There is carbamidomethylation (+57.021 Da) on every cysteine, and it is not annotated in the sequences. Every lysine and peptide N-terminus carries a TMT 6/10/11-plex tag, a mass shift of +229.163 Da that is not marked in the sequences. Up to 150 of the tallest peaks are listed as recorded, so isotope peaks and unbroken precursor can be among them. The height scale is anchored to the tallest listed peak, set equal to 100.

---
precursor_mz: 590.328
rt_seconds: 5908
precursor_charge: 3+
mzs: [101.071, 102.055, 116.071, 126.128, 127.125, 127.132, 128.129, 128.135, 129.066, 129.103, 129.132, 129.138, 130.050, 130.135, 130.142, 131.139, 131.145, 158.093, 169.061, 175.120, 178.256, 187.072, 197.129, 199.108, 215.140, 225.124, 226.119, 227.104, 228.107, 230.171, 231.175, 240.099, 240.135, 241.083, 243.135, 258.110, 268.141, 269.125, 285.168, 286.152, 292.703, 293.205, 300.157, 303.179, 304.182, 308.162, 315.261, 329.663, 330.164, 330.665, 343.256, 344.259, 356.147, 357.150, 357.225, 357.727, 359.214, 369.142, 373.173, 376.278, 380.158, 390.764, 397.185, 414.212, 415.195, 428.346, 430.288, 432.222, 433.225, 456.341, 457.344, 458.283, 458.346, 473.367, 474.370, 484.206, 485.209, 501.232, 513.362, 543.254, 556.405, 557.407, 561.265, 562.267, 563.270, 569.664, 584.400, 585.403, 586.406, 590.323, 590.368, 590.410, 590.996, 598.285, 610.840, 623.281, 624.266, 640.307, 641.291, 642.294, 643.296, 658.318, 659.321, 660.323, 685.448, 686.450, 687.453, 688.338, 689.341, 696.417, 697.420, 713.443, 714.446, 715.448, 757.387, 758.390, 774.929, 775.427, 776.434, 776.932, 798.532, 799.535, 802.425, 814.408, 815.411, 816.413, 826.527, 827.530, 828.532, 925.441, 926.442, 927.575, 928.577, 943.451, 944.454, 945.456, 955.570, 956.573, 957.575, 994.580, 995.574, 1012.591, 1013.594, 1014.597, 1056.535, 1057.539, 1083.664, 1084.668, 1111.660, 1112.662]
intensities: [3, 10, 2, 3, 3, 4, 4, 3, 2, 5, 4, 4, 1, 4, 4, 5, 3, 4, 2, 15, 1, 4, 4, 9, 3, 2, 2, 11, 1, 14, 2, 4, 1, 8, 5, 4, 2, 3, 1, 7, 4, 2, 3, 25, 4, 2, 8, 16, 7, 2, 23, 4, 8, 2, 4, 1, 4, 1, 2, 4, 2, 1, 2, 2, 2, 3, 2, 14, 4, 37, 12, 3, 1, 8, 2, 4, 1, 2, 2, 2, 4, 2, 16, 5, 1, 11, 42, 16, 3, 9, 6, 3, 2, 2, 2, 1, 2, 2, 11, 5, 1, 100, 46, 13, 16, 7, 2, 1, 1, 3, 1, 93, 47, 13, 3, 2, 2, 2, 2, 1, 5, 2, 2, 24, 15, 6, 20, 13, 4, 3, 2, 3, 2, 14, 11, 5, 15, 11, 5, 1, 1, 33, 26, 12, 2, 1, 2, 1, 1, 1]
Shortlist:
- LLQELEGVPEEQR, probability 99%
Modified residues: only the fixed ones
Matched intensity: 89%
Bond coverage: 12 of 12
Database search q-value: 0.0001
Protein match: dITP/XTP pyrophosphatase (Dhaf_4388, B8FVJ1)
Position in protein: 108-120
Neutral mass: 1767.962 Da
What each peak is: 101.07: immonium Q, 102.06: immonium E, 126.13: reporter, 127.13: reporter, 127.13: reporter, 128.13: reporter, 128.14: reporter, 129.13: reporter, 129.14: reporter, 130.14: reporter, 130.14: reporter, 131.14: reporter, 131.15: reporter, 158.09: y1-NH3, 169.06: EG-H2O internal, 175.12: y1, 187.07: EG internal, 197.13: VP internal, 199.11: PE-CO internal, 215.14: EL-CO internal, 225.12: EL-H2O internal, 227.10: PE internal, 228.11: PE internal 13C, 230.17: cleaved tag, 231.18: cleaved tag 13C, 240.10: QE-H2O internal, 243.14: EL internal, 258.11: QE internal, 285.17: y2-H2O, 286.15: y2-NH3, 300.16: LEG internal, 303.18: y2, 304.18: y2 13C, 315.26: a1, 329.66: y5^2, 330.16: y5^2 13C, 330.67: y5^2 13C2, 343.26: b1, 344.26: b1 13C, 356.15: PEE internal, 357.15: PEE internal 13C, 414.21: y3-H2O, 415.20: y3-NH3, 428.35: a2, 432.22: y3, 433.23: y3 13C, 456.34: b2, 457.34: b2 13C, 458.35: b2 13C2, 484.21: PEEQ internal, 485.21: PEEQ internal 13C, 543.25: y4-H2O, 556.41: a3, 557.41: a3 13C, 561.27: y4, 562.27: y4 13C, 563.27: y4 13C2, 584.40: b3, 585.40: b3 13C, 586.41: b3 13C2, 640.31: y5-H2O, 641.29: y5-NH3, 642.29: y5-NH3 13C, 643.30: y5-NH3 13C2, 658.32: y5, 659.32: y5 13C, 660.32: y5 13C2, 685.45: a4, 686.45: a4 13C, 687.45: a4 13C2, 696.42: b4-NH3, 697.42: b4-NH3 13C, 713.44: b4, 714.45: b4 13C, 715.45: b4 13C2, 757.39: y6, 758.39: y6 13C, 798.53: a5, 799.54: a5 13C, 814.41: y7, 815.41: y7 13C, 816.41: y7 13C2, 826.53: b5, 827.53: b5 13C, 828.53: b5 13C2, 925.44: y8-H2O, 926.44: y8-H2O 13C, 927.58: a6, 928.58: a6 13C, 943.45: y8, 944.45: y8 13C, 945.46: y8 13C2, 955.57: b6, 956.57: b6 13C, 957.58: b6 13C2, 994.58: b7-H2O, 995.57: b7-NH3, 1012.59: b7, 1013.59: b7 13C, 1014.60: b7 13C2, 1056.54: y9, 1057.54: y9 13C, 1083.66: a8, 1084.67: a8 13C, 1111.66: b8, 1112.66: b8 13C

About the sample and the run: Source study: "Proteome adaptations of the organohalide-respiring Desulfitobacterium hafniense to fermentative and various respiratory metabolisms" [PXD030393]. Species: Desulfitobacterium hafniense DCB-2. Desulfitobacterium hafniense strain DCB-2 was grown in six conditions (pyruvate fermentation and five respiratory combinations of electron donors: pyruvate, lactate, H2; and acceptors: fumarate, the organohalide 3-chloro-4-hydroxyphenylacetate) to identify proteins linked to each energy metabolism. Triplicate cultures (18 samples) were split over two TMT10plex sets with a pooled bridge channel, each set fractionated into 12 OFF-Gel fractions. The sample: strain: DCB-2; material: cells; extract: OFF-Gel peptide fraction; fraction: 01. Digestion of the proteins employed trypsin. Tandem mass spectra were obtained on Orbitrap Fusion Lumos by means of HCD fragmentation.